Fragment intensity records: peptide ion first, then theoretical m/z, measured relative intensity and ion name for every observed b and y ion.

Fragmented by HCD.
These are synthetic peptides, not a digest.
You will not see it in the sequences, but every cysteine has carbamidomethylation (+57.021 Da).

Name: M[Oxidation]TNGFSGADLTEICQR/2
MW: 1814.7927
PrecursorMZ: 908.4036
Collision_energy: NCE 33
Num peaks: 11
175.119 38 y1
249.090 78 b2
303.178 19 y2
363.133 17 b3
420.155 38 b4
567.223 7 b5
654.255 4 b6
834.886 100 y15^2
897.341 3 b9
1162.552 56 y10
1453.674 56 y13

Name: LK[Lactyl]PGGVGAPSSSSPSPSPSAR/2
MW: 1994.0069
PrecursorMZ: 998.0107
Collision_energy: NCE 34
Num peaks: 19
175.119 14 y1
314.207 17 b2
430.241 7 y4
614.326 4 y6
622.299 7 y13^2
624.372 3 b6
798.410 16 y8
841.411 34 y19^2
885.442 8 y9
972.474 7 y10
1059.506 5 y11
1146.539 6 y12
1243.591 100 y13
1314.628 9 y14
1371.650 40 y15
1470.718 5 y16
1527.740 4 y17
1584.761 6 y18
1681.814 52 y19

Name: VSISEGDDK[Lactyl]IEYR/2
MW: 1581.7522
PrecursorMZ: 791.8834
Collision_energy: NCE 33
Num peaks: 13
175.119 27 y1
187.108 18 b2
338.182 26 y2
467.225 17 y3
580.309 13 y4
780.425 22 y5
895.452 23 y6
1010.479 20 y7
1067.500 84 y8
1196.543 32 y9
1283.575 100 y10
1396.659 11 y11
1483.691 6 y12

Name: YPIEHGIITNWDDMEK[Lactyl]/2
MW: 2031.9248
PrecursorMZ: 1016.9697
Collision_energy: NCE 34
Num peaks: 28
110.071 8 immonium H
261.123 46 b2
348.177 84 y2
374.207 10 b3
479.217 76 y3
503.250 34 b4
569.798 10 b10^2
594.244 79 y4
662.838 8 b11^2
709.271 49 y5
720.351 11 b12^2
765.848 37 y12^2
777.865 35 b13^2
830.370 17 y13^2
895.350 28 y6
923.499 100 b8
935.438 41 y15^2
1009.393 25 y7
1024.546 29 b9
1110.441 46 y8
1138.589 64 b10
1324.668 17 b11
1439.695 28 b12
1530.689 39 y12
1554.722 61 b13
1659.732 10 y13
1685.763 27 b14
1772.816 6 y14

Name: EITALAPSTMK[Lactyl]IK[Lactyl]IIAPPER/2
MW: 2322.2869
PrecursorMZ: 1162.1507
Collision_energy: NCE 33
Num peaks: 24
175.119 10 y1
243.134 10 b2
304.162 1 y2
344.182 9 b3
401.214 4 y3
415.219 22 b4
498.267 75 y4
528.303 8 b5
569.304 27 y5
599.340 5 b6
682.388 15 y6
795.472 13 y7
862.984 1 y14^2
995.588 21 y8
1108.672 13 y9
1215.629 1 b11
1308.789 13 y10
1439.829 8 y11
1540.877 5 y12
1627.909 6 y13
1724.962 100 y14
1795.999 21 y15
1909.083 3 y16
1980.120 1 y17